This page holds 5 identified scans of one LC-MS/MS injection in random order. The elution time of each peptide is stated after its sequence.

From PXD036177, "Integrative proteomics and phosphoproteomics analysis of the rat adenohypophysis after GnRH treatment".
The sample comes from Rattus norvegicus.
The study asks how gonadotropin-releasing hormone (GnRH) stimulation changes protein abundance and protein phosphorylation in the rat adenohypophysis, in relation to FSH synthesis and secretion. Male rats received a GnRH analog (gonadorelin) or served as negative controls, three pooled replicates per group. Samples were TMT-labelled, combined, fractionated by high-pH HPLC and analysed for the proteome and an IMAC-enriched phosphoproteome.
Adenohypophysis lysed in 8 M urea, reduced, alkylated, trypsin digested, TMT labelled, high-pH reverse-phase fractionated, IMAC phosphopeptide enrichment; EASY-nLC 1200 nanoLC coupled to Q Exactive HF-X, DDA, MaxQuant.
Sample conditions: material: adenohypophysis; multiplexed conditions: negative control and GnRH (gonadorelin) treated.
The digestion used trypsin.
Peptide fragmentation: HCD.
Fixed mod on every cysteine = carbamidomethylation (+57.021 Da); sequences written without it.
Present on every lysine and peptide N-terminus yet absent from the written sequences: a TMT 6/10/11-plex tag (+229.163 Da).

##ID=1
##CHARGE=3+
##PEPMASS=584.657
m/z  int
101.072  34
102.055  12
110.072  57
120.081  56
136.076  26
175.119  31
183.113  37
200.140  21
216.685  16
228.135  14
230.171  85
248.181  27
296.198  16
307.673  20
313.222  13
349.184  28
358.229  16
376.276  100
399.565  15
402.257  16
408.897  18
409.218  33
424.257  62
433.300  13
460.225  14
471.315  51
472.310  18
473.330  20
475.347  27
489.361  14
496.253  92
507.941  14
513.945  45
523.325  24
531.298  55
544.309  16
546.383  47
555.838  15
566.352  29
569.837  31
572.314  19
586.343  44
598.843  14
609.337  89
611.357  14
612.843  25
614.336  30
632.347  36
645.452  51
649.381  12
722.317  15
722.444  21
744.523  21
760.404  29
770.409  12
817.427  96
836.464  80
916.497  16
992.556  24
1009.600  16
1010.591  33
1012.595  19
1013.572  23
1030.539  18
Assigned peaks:
* 175.119 = y1
* 349.184 = y3
* 496.253 = y4
* 609.337 = y5
* 836.464 = y7
* 992.556 = y9
* 402.257 = b2
* 531.298 = b3
* 632.347 = b4
* 760.404 = b5
* 817.427 = b6
* 916.497 = b7
* 1030.539 = b8
* 614.336 = b4-H2O
* 101.072 = imm(Q)
* 102.055 = imm(E)
* 120.081 = imm(F)
* 230.171 = cleaved tag
Peptide matches:
1. ATETQGVNLLFSSR - near certain, 99%
Eluted at 43.9 min

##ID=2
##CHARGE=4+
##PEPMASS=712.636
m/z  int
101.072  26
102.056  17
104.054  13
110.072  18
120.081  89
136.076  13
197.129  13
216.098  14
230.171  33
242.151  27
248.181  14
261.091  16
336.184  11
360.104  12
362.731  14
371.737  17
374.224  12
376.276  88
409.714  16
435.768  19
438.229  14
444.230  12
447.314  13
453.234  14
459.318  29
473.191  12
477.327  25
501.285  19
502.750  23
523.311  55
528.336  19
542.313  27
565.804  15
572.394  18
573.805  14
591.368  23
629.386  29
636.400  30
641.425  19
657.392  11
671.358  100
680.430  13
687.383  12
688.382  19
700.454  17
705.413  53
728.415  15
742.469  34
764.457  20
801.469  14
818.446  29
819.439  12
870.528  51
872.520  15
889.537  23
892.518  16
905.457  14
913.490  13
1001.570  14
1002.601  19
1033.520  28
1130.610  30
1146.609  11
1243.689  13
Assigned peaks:
* 376.276 = y1
* 477.327 = y2
* 591.368 = y3
* 705.413 = y4
* 889.537 = y6
* 1002.601 = y7
* 374.224 = b2
* 542.313 = b4
* 671.358 = b5
* 905.457 = b7
* 1033.520 = b8
* 1146.609 = b9
* 459.318 = y2-H2O
* 688.382 = y4-NH3
* 801.469 = y5-NH3
* 872.520 = y6-NH3
* 360.104 = internal DDE
* 473.191 = internal DDEI
* 101.072 = imm(Q)
* 102.056 = imm(E)
* 120.081 = imm(F)
* 230.171 = cleaved tag
Peptide matches:
1. GSPAEFSQLQVDDEILAINNTK - near certain, 99%
Eluted at 49.0 min

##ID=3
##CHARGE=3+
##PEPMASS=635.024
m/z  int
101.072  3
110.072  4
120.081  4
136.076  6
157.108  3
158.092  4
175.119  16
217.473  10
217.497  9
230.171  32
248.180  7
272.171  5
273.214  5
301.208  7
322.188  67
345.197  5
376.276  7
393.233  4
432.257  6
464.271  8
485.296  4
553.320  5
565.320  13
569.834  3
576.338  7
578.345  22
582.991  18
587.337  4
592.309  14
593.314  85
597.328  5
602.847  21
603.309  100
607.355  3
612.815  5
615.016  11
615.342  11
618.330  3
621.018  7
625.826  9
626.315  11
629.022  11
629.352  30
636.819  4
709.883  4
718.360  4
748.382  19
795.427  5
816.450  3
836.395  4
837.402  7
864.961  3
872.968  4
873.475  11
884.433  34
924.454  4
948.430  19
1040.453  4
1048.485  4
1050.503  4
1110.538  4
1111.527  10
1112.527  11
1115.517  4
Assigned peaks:
* 175.119 = y1
* 272.171 = y2
* 485.296 = y4
* 578.345 = y8++
* 301.208 = b1
* 576.338 = b3
* 748.382 = b5
* 553.320 = b6++
* 709.883 = b9++
* 816.450 = b11++
* 864.961 = b12++
* 157.108 = y1-H2O
* 158.092 = y1-NH3
* 569.834 = y8-NH3++
* 615.342 = b4-H2O
* 273.214 = a1
* 629.022 = p-H2O+++
* 629.352 = p-NH3+++
* 101.072 = imm(Q)
* 120.081 = imm(F)
* 230.171 = cleaved tag
Peptide matches:
1. AQFGDKPSEGRPR - near certain, 99%
Eluted at 17.3 min

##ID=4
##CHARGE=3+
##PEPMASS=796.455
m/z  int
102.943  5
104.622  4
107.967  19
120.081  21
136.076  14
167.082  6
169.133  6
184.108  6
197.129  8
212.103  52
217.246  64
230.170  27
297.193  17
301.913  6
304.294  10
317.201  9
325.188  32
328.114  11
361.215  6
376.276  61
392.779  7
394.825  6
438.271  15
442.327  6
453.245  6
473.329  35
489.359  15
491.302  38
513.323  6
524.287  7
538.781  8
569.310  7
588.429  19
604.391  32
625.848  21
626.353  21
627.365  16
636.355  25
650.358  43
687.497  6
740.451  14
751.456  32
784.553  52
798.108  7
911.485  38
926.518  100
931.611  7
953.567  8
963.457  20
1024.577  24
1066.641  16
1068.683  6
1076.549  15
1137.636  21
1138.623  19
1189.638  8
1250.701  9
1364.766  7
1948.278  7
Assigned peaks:
* 376.276 = y1
* 491.302 = y2
* 604.391 = y3
* 751.456 = y4
* 911.485 = y5
* 1024.577 = y6
* 1137.636 = y7
* 1364.766 = y9
* 317.201 = b1
* 513.323 = b3
* 627.365 = b4
* 740.451 = b5
* 926.518 = b7
* 1250.701 = b10
* 325.188 = internal PNI
* 438.271 = internal PNIL
* 120.081 = imm(F)
* 230.170 = cleaved tag
Peptide matches:
1. SPVNLGEPNILICFIDK - near certain, 99%
Eluted at 55.8 min

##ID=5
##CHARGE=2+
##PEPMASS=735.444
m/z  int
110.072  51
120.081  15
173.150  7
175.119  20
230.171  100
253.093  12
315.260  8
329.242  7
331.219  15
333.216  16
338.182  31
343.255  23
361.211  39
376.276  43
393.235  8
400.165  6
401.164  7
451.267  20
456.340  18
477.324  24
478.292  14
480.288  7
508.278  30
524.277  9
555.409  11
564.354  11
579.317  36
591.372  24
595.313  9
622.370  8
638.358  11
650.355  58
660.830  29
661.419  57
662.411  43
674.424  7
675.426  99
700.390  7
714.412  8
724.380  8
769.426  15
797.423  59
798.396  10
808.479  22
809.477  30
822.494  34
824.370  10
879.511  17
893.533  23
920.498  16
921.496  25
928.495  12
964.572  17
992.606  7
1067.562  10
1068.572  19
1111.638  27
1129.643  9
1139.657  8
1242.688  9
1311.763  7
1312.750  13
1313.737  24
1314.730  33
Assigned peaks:
* 376.276 = y1
* 477.324 = y2
* 564.354 = y3
* 661.419 = y4
* 808.479 = y5
* 879.511 = y6
* 992.606 = y7
* 1139.657 = y8
* 331.219 = b1
* 478.292 = b2
* 591.372 = b3
* 662.411 = b4
* 809.477 = b5
* 120.081 = imm(F)
* 230.171 = cleaved tag
Peptide matches:
1. TFLAFPSTK - near certain, 99%
Likely interfering peptide: MFAAFPTTK (2+), giving b2 508.278, b3 579.317, b4 650.355, y4 675.426, b5 797.423, y5 822.494, y6 893.533, y7 964.572, y8 1111.638
Eluted at 47.1 min